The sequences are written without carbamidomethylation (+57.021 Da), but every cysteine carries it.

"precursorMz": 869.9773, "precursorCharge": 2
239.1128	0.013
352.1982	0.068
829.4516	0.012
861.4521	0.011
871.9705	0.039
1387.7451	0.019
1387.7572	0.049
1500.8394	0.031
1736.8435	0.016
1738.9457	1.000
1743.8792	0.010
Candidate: THLPGFVEQAGALK[Lactyl]AK
How sure: 0.30
Other possibilities: THLPGFVEQAGALKAK[Lactyl] (0.05)
Same sequence; the site is what is uncertain.
Observed mass: 1737.940 Da
Peak annotations for the first candidate: 239.1128 = b2 | 352.1982 = b3 | 861.4521 = parent-NH3++ | 1387.7572 = y13 | 1500.8394 = y14 | 1738.9457 = parent

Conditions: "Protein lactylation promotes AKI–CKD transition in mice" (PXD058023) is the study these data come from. The material is from Mus musculus. Experimental condition: material: kidney. Cleavage enzyme: trypsin. Mass spectrometer: timsTOF Pro. Multiply charged fragments may be listed at their singly charged m/z, since the data were charge-deconvoluted.